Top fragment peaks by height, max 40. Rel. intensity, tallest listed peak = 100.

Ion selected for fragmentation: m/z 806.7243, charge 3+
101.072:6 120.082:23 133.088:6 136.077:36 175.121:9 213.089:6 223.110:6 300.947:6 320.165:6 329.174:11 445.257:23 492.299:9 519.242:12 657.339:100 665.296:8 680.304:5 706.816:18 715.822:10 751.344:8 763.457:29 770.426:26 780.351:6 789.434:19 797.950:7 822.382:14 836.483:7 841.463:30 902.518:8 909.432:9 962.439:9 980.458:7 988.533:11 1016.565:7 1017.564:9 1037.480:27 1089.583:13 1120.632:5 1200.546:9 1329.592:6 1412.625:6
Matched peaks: 101.072 a2, 120.082 imm F, 136.077 imm Y, 175.121 y1, 213.089 int PD, 320.165 y7-H2O²⁺, 329.174 y7²⁺, 445.257 y5, 519.242 b11²⁺, 657.339 y7, 665.296 b13²⁺, 680.304 b6, 706.816 b14-H2O²⁺, 715.822 b14²⁺, 751.344 b7, 770.426 y8, 780.351 b15-H2O²⁺, 822.382 b8, 841.463 y9, 962.439 b10-H2O, 980.458 b10, 988.533 y10, 1037.480 b11, 1089.583 y11, 1200.546 b12, 1329.592 b13, 1412.625 b14-H2O
Rank 1: GALH(+57.02)DEAASAGYETFAIPDGVGGR [low, 45%]; (+57.02)-GALHDEAASAGYETFAIPDGVGGR [very low, 15%]; GALHD(+57.02)EAASAGYETFAIPDGVGGR [very low, 5%]
These differ only in where the modification sits.
Neutral mass: 2417.151 Da

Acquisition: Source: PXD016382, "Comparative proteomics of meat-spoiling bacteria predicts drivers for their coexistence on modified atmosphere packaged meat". Recorded for this sample: material: bacterial cells; medium: meat simulation medium; time: exponential growth phase. Proteins were digested with trypsin. Fragmentation: HCD; instrument: Q Exactive HF-X.